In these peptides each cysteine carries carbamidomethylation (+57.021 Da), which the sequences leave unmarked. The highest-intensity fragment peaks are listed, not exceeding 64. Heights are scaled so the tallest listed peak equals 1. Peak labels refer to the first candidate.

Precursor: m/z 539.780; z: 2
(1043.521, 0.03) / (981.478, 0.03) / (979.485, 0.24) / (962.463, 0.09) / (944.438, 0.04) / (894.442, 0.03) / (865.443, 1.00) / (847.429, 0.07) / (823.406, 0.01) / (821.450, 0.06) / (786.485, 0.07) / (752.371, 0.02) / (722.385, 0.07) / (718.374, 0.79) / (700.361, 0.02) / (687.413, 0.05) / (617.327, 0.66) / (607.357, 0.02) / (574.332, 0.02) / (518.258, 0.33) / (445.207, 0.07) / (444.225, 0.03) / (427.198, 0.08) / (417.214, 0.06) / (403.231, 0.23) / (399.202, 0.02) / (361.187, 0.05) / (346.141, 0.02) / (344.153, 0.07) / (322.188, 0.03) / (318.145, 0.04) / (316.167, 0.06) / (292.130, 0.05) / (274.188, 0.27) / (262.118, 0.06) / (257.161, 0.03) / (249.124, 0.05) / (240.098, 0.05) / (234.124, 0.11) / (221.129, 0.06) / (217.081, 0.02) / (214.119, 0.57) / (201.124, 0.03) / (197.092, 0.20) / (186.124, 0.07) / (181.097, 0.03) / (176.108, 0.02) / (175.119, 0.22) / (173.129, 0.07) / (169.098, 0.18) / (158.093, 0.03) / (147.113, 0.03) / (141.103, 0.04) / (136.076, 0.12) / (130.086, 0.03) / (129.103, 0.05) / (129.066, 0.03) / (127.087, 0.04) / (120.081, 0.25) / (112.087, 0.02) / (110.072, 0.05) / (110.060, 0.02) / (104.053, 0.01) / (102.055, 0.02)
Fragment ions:
102.055,Imm-E
112.087,Imm-R-NH3
120.081,Imm-F
158.093,y1-NH3
173.129,int. TV-CO
175.119,y1
186.124,a2
197.092,b2-NH3
201.124,int. TV
214.119,b2
221.129,int. FT-CO
234.124,int. NF-CO
249.124,int. FT
257.161,y2-NH3
262.118,int. NF
274.188,y2
361.187,b3
403.231,y3
444.225,b4-H2O
445.207,b4-NH3
518.258,y4
617.327,y5
700.361,y6-H2O
718.374,y6
847.429,y7-H2O
865.443,y7
962.463,y8-NH3
979.485,y8
Suggested sequence: VNFTVDEVR
ID confidence: 99%
Next best: n/a
Chemical formula: C47H75N13O16 | Explained intensity: 78% | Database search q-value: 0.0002 | Taxon: Trypanosoma brucei | Precursor neutral mass: 1077.545 Da | Stretches of unproven order: none

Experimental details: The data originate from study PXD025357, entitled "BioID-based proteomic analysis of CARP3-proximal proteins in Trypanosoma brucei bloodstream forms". The sample material stems from Trypanosoma brucei. Sample conditions: material: cells; time: bloodstream form. The protein sample was treated with trypsin for digestion. The mass spectrometer was Q Exactive. Fragment m/z values are singly charged equivalents where a charge could be assigned, and as recorded otherwise.